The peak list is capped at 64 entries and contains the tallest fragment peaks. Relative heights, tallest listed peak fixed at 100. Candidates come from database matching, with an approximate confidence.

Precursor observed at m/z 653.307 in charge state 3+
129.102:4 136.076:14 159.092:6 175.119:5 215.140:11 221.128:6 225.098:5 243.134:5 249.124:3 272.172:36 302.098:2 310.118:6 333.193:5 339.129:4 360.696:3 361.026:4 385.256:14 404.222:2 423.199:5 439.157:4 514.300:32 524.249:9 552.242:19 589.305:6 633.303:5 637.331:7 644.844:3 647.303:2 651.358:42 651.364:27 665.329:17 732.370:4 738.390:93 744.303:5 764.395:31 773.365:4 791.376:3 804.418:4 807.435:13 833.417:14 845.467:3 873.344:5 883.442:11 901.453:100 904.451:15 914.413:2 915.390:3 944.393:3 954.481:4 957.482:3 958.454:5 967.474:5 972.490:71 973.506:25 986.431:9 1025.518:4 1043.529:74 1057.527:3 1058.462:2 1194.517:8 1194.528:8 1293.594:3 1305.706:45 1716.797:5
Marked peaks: {"175.119": "y1", "272.172": "y2", "385.256": "y3", "514.300": "y4", "651.358": "y5", "738.390": "y6", "901.453": "y7", "972.490": "y8", "1043.529": "y9", "1194.517": "y10", "1293.594": "y11", "647.303": "y11^2", "243.134": "b2", "552.242": "b5", "665.329": "b6", "764.395": "b7", "915.390": "b8", "986.431": "b9", "360.696": "y6-H2O^2", "883.442": "y7-H2O", "954.481": "y8-H2O", "1025.518": "y9-H2O", "215.140": "a2", "524.249": "a5", "637.331": "a6", "225.098": "internal SH", "302.098": "internal EGD", "310.118": "internal GDH", "423.199": "internal GDHI", "439.157": "internal EGDH", "136.076": "imm. Y"}
Match: IEGDHIVC[Trioxidation]AAYSHELPR (probable, 90%)
Formula: C83H128N24O29S
Monoisotopic mass: 1956.9000 Da
Observed mass: 1956.899 Da

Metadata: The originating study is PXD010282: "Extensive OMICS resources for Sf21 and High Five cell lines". The study's record names Spodoptera frugiperda and Trichoplusia ni. Sample conditions: strain: High Five; material: cells; extract: tryptic peptides, high pH reversed-phase prefractionated; method: MaxQuant Andromeda peak list, HCD FTMS. Digested with trypsin. Fragment m/z values are singly charged equivalents where a charge could be assigned, and as recorded otherwise.